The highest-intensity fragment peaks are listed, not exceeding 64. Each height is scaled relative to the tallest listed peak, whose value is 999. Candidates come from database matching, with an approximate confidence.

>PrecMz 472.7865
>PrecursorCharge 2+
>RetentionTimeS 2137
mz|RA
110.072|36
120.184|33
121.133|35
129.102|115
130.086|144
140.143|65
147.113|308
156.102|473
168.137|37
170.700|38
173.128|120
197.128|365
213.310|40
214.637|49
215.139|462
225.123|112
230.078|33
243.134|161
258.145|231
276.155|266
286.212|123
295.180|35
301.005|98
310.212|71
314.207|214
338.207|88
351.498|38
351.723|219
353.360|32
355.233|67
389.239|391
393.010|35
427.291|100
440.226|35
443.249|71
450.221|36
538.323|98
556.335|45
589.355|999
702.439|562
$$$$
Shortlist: {"ELIK[Lactyl]IEK": "likely, 75%"}
Peak annotations: 129.102 -> y1-H2O, 130.086 -> y1-NH3, 147.113 -> y1, 215.139 -> a2, 225.123 -> b2-H2O, 243.134 -> b2, 258.145 -> y2-H2O, 276.155 -> y2, 286.212 -> int(IK[Lactyl]-CO), 295.180 -> y4²⁺, 314.207 -> int(IK[Lactyl]), 338.207 -> b3-H2O, 351.723 -> y5²⁺, 389.239 -> y3, 427.291 -> int(LIK[Lactyl]), 443.249 -> int(K[Lactyl]IE), 538.323 -> b4-H2O, 556.335 -> b4, 589.355 -> y4, 702.439 -> y5

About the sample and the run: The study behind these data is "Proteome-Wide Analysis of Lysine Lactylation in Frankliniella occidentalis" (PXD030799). Sample origin: Frankliniella sp. BIOUG14947-G11. Conditions of this sample: material: whole insect; extract: anti-lactyllysine immunoaffinity enrichment. Enzymatic digestion was performed using trypsin. Precursors were fragmented using HCD; instrument: Q Exactive HF.